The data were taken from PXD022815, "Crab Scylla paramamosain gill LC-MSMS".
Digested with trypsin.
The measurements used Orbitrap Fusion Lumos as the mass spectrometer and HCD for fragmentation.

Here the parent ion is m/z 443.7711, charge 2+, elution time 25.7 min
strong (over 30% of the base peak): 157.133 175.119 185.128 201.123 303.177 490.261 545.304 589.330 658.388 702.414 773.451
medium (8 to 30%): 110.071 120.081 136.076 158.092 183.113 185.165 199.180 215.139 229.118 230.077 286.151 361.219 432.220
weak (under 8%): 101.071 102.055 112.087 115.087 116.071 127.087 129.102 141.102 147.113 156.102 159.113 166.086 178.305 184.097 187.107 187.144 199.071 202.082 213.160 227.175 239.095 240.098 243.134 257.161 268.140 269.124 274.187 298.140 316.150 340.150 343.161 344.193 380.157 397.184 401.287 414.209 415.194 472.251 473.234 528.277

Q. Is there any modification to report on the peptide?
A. No reportable modification.

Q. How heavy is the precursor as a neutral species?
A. It comes to 885.528 Da, via (m/z − 1.00728) × 2.

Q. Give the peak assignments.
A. 175.119 is y_1+ +R, 274.187 is y_2+ +V, 361.219 is y_3+ +S, 490.261 is y_4+ +E, 589.330 is y_5+ +V, 702.414 is y_6+ +L, 773.451 is y_7+ +A, 185.128 is b_2+ +IA, 158.092 is y_1-NH3+, 257.161 is y_2-NH3+, 344.193 is y_3-NH3+, 472.251 is y_4-H2O+, 473.234 is y_4-NH3+, 157.133 is a_2+, 298.140 is internal VES-H2O, 316.150 is internal VES, 102.055 is imm. E, 112.087 is imm. R-NH3

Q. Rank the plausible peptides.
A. IALVESVR, very high